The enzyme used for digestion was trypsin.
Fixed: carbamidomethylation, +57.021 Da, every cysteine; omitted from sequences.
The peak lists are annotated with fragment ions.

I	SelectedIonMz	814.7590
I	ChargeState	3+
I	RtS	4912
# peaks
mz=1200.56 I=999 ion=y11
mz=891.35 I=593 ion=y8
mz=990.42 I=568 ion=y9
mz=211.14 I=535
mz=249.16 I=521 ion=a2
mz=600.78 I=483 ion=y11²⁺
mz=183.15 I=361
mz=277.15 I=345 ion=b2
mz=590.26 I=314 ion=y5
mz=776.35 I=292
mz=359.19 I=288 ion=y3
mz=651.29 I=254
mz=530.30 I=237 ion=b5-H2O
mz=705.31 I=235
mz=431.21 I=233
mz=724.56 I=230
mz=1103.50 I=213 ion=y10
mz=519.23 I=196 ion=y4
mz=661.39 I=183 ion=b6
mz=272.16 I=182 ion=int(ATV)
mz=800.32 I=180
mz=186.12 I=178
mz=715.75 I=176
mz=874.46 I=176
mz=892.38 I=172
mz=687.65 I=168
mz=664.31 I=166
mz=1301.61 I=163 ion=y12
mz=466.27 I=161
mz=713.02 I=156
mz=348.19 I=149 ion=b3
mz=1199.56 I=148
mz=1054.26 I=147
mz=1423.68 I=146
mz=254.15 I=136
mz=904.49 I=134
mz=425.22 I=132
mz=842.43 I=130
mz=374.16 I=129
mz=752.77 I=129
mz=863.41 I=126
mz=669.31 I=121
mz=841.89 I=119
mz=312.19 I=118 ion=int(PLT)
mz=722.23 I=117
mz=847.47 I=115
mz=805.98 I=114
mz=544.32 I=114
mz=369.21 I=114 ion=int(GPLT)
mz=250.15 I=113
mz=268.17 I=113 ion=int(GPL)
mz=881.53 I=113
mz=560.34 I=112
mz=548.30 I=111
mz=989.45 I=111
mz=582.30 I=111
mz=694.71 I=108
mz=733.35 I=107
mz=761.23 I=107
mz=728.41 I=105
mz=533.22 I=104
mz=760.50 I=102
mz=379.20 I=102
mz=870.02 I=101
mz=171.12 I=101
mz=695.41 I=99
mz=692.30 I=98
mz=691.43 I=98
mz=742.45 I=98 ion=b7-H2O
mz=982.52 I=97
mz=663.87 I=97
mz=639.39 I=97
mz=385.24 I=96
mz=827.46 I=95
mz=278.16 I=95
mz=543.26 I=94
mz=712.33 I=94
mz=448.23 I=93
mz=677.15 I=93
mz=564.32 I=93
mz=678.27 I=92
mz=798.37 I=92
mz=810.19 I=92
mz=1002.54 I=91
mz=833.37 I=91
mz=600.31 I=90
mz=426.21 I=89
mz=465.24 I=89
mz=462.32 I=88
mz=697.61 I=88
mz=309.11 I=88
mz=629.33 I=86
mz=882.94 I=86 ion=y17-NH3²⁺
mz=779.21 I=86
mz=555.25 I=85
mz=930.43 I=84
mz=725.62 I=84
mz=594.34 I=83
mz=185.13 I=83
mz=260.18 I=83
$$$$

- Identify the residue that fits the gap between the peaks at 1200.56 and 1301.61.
  Between the peaks lies a gap of 101.05, matching threonine (T), for which the residue mass is 101.05.

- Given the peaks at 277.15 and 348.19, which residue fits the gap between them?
  The spacing comes out at 71.04. That corresponds to alanine (A), residue mass 71.04.

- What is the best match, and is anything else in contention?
  YLATVIVNGPLTPLVN(deam)ADACPDK
Confidence in the match: 0.95
Also possible: none found

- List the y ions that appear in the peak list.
  y3, y4, y5, y8, y9, y10, y11 and y12.